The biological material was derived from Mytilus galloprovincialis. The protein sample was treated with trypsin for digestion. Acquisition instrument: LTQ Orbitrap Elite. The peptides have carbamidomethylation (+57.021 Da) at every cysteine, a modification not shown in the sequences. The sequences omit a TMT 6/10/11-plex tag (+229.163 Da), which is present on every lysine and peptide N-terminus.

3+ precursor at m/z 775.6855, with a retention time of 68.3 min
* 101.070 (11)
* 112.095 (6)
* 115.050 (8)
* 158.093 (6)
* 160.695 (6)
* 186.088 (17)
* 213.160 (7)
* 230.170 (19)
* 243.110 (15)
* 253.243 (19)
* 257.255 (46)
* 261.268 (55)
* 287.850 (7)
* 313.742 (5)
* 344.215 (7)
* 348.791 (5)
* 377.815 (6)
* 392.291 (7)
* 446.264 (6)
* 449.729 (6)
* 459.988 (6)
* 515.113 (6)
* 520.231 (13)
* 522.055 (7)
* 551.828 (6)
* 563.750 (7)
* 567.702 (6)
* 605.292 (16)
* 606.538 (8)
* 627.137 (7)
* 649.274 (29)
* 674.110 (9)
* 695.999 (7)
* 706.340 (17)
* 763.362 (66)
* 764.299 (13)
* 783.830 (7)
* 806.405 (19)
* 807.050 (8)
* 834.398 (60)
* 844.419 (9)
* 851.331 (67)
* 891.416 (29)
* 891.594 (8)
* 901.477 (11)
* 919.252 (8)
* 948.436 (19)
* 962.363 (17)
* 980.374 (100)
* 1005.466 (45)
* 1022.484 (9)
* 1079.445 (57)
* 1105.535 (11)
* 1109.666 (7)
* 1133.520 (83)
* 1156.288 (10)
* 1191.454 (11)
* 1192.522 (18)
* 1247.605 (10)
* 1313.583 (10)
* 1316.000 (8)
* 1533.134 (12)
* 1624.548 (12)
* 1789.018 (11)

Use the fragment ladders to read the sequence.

Precursor: m/z 775.6855; charge: 3+; neutral mass: 2324.035 Da.

The y-ion series, read from the C-terminus, with a start of 19.018 (water plus a proton):
y ion 520.231: +501.213 = a gap of unknown composition
y ion 649.274: +129.043 = E
y ion 764.299: +115.025 = D
y ion 851.331: +87.032 = S
y ion 980.374: +129.043 = E
y ion 1079.445: +99.071 = V
y ion 1192.522: +113.077 = L/I
Whole peptide (MH+) minus the last y ion: 1132.52 = a gap of unknown composition

The b-ion series, read from the N-terminus, with a start of 1.007 (one proton):
b1 344.215: +343.208 = N with the terminal +229.16
b3 605.292: +261.077 = a mass that would fit C(+57.02) + T, or M(+15.99) + N
b4 706.340: +101.048 = T
b5 763.362: +57.022 = G
b6 834.398: +71.036 = A
b7 891.416: +57.018 = G
b8 948.436: +57.020 = G
b9 1005.466: +57.030 = G
b10 1133.520: +128.054 = Q

Putting the steps together: N{261.077}TGAGGGQLVESDE{501.213}. This is not a full sequence. I and L are not distinguished.

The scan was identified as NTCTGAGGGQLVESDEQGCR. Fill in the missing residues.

261.077 Da is TC(+57.02), whose residues add up to 261.078.
501.213 Da is QGC(+57.02)R, whose residues add up to 501.212.
The whole peptide comes to 2324.032 Da, against 2324.035 measured.

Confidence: almost certain, 99%
Fragment matches:
- 520.231: y4
- 649.274: y5 +E
- 764.299: y6 +D
- 851.331: y7 +S
- 980.374: y8 +E
- 1079.445: y9 +V
- 1192.522: y10 +L
- 344.215: b1 +N
- 605.292: b3 +TC
- 706.340: b4 +T
- 763.362: b5 +G
- 834.398: b6 +A
- 891.416: b7 +G
- 948.436: b8 +G
- 1005.466: b9 +G
- 1133.520: b10 +Q
- 158.093: y1-NH3
- 962.363: y8-H2O
- 806.405: a6
- 115.050: internal GG
- 186.088: internal GQ
- 213.160: internal LV
- 243.110: internal GGQ
- 101.070: immonium Q
- 230.170: cleaved tag